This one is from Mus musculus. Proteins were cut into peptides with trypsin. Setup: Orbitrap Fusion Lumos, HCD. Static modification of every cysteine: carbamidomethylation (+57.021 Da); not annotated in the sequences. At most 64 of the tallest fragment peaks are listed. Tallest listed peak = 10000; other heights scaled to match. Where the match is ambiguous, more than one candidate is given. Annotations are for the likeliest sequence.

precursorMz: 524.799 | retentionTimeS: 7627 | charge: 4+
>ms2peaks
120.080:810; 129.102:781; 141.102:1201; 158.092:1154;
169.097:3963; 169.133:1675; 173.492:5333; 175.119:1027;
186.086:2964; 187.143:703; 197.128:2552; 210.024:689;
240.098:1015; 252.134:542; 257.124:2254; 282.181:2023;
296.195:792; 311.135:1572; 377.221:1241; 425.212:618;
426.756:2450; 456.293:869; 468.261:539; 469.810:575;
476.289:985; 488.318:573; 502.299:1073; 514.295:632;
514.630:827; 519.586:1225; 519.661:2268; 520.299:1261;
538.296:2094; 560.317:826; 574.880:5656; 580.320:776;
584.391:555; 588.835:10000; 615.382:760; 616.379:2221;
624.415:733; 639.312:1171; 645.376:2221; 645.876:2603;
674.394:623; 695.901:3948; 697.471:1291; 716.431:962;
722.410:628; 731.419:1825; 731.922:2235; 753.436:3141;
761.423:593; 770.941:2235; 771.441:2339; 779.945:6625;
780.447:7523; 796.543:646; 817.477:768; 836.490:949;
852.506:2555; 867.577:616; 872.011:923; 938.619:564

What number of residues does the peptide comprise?
It has 20 residues.

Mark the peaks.
y1 = 175.12, y7²⁺ = 468.26, y9²⁺ = 560.32, y10²⁺ = 588.84, y11²⁺ = 645.38, y12²⁺ = 695.90, y13²⁺ = 731.42, y14²⁺ = 779.95, y14³⁺ = 520.30, y15²⁺ = 836.49, y16²⁺ = 872.01, b2 = 186.09, b3 = 257.12, b5 = 425.21, b6 = 538.30, y10-NH3²⁺ = 580.32, y13-H2O²⁺ = 722.41, y14-H2O²⁺ = 770.94, y14-NH3²⁺ = 771.44, b3-NH3 = 240.10, a2 = 158.09, PAL internal = 282.18, y11²⁺+i = 645.88, y13²⁺+i = 731.92, y14²⁺+i = 780.45

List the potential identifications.
NAAPALPATLGALEQLRHPR
ID confidence: very strong, 99%
Likely also present: QAQVPLAAVIKPLAR (3+), giving y4 = 456.29, y5 = 584.39, y6 = 697.47, y7 = 796.54, y8 = 867.58, y9 = 938.62